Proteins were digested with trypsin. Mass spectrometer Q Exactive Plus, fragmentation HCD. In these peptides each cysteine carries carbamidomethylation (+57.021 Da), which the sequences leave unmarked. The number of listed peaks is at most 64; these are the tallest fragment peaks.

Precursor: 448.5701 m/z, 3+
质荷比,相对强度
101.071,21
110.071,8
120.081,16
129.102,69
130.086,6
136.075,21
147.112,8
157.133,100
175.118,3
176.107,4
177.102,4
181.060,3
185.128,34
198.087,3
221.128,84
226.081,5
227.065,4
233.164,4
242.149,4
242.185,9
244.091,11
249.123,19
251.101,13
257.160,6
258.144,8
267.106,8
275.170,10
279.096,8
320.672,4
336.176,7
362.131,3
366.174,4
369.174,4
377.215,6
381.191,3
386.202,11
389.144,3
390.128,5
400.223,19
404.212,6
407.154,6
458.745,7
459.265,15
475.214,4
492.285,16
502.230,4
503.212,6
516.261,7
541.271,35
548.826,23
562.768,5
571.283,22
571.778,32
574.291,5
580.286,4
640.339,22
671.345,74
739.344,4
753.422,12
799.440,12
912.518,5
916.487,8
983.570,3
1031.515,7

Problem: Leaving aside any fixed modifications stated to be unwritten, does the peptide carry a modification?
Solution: No reportable modification.

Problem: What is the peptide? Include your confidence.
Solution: ALQDYLVHEQK, probability 0.99

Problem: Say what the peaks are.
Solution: imm(Q) (101.071); imm(H) (110.071); y1-H2O+ (129.102); y1-NH3+ (130.086); imm(Y) (136.075); y1+ (147.112); a2+ (157.133); b2+ (185.128); internal LQ (242.149); internal QD (244.091); internal DY-CO (251.101); y2-H2O+ (257.160); y2-NH3+ (258.144); internal HE (267.106); y2+ (275.170); internal DY (279.096); y5++ (320.672); internal VHE (366.174); y6++ (377.215); y3-H2O+ (386.202); y3+ (404.212); internal QDY (407.154); y7++ (458.745); y8++ (516.261); y4+ (541.271); y9-H2O++ (571.283); y9-NH3++ (571.778); y9++ (580.286); y5+ (640.339); y6+ (753.422); y7+ (916.487); y8+ (1031.515)

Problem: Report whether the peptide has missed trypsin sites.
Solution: Zero missed sites.

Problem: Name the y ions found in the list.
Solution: y1, y2, y3, y4, y5, y6, y7, y8 and y9.